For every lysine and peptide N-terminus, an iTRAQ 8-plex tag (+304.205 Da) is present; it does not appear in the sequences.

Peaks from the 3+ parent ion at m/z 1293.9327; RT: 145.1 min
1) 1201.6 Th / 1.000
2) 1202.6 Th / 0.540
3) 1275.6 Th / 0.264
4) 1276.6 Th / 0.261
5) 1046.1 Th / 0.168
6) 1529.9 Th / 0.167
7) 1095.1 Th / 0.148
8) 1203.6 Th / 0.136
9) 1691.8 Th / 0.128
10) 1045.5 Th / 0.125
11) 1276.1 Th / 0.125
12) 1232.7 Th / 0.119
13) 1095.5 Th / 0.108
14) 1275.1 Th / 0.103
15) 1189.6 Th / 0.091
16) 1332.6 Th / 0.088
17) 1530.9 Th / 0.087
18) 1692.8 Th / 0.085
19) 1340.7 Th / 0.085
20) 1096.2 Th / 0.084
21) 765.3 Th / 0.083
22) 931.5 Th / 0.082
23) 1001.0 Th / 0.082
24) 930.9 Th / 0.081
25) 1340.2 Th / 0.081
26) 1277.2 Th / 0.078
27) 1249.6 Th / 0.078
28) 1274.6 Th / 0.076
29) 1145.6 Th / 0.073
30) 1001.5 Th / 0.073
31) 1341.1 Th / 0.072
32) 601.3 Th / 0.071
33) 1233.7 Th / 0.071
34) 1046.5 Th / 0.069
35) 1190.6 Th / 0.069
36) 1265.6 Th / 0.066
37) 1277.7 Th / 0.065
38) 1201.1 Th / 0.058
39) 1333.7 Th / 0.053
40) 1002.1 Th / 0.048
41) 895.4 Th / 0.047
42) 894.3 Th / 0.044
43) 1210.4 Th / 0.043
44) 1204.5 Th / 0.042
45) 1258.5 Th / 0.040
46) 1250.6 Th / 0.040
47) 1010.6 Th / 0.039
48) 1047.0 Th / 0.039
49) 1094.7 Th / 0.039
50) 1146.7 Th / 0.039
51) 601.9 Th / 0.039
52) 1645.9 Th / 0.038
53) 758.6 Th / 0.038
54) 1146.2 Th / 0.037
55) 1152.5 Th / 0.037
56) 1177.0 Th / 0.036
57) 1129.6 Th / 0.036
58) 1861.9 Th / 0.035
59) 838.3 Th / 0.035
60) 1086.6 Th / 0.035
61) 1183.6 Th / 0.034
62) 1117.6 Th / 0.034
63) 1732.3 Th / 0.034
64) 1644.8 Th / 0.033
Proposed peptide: LGLGIDEDDPTVDDTSAAVTEEMPPLEGDDDTSR (confidence 0.90)
Mods: only the fixed ones
Theoretical neutral mass: 3878.7682 Da
Precursor error: +2.1 ppm
Matched intensity: 57%
Bond coverage: 14 of 33
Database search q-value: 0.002
Neutral mass: 3878.776 Da
Peak assignments: 765.3 [y7] | 894.3 [y8] | 1201.6 [y11] | 601.3 [y11++] | 1332.6 [y12] | 1691.8 [y15] | 1861.9 [y17] | 931.5 [y17++] | 1276.1 [y24++] | 758.6 [b5] | 1117.6 [b8] | 1232.7 [b9] | 1529.9 [b12] | 1644.8 [b13] | 1045.5 [b18++] | 1095.1 [b19++] | 1145.6 [b20++] | 1274.6 [b22++] | 1340.2 [b23++] | 1183.6 [y11-H2O] | 1001.0 [b17-H2O++] | 1202.6 [y11 isotope] | 1233.7 [b9 isotope] | 1333.7 [y12 isotope] | 1530.9 [b12 isotope] | 1645.9 [b13 isotope] | 1692.8 [y15 isotope]

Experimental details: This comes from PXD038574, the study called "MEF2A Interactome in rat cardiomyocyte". The sample was taken from Rattus norvegicus. Protease for the digest: trypsin. Data were collected with CID fragmentation on Orbitrap Fusion. Fragment masses are of low resolution, good to about 0.5 m/z.